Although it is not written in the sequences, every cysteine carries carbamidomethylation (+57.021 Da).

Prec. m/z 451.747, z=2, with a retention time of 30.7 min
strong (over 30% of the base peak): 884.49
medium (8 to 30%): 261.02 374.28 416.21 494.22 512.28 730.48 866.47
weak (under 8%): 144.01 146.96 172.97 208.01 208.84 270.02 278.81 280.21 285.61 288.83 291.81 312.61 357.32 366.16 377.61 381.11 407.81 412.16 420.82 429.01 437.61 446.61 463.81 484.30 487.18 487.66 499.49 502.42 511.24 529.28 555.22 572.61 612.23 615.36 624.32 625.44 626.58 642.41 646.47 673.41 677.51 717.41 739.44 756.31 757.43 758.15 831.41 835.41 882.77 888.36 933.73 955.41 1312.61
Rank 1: ATDQILNK (confident, 99%)
Calculated mass: 901.4869 Da
Share of listed intensity explained: 37%
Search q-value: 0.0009
Species: Desulfonema magnum
Neutral mass: 901.479 Da
Stretches of unproven order: A1-T2, D3-Q4
Peak identities:
146.96: y1
172.97: b2
261.02: y2
270.02: b3-H2O
374.28: y3
416.21: b4
487.18: y4
511.24: b5-H2O
512.28: b5-NH3
529.28: b5
625.44: b6-NH3
626.58: b6-NH3 13C
642.41: b6
730.48: y6
739.44: b7-NH3
756.31: b7
757.43: b7 13C

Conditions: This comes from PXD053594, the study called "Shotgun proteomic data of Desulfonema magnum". Biological source: Desulfonema magnum str. Montpellier. Recorded for this sample: material: cells; medium: 4-hydroxybenzoate; extract: whole-cell lysate, in-solution tryptic digest (shotgun). The protease used was trypsin. MS instrument: Bruker Daltonics amaZon series. MS2 resolution: low (0.5 m/z tolerance).